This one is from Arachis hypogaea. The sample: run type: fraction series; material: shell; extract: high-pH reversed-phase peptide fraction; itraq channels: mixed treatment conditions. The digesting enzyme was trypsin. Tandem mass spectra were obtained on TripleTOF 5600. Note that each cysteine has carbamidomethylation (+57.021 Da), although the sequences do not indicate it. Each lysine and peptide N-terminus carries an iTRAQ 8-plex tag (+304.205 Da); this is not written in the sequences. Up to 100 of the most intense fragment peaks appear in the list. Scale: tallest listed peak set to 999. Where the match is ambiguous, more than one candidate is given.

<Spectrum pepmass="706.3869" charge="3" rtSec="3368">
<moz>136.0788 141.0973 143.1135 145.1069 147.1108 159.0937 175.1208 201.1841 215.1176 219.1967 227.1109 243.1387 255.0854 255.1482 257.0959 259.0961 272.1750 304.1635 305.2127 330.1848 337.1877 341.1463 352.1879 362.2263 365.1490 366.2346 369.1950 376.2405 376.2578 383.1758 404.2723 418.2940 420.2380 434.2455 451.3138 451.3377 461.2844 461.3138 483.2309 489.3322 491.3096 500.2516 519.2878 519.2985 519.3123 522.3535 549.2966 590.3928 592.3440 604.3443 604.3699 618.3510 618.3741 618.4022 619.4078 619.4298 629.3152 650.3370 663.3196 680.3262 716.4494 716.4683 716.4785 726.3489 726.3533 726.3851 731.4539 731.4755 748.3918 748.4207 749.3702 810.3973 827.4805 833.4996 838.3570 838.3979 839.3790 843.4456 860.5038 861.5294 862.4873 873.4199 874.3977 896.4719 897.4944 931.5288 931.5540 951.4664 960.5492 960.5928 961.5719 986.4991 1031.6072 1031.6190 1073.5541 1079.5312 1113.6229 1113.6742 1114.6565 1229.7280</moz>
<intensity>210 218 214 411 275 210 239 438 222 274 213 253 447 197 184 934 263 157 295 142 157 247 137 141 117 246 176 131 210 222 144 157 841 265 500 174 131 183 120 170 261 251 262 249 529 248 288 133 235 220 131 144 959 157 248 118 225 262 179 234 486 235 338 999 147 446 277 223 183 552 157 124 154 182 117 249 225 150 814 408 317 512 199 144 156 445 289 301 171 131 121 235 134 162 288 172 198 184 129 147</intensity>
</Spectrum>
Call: DVVLEALSLFPENNPR (prob. 0.60); or DVVIEALSLFPENNPR (prob. 0.35)
Leucine and isoleucine cannot be told apart here.
Interpreted peaks (top candidate): y1 175.12, y2 272.18, y4 500.25, y6 726.35, y7 873.42, y8 986.50, y9 1073.55, b1 420.24, b2 519.31, b3 618.37, b4 731.45, b5 860.50, b6 931.53, y2-NH3 255.15, y3-NH3 369.20, y4-NH3 483.23, a2 491.31, a3 590.39, internal-PEN 341.15, intact tag 305.21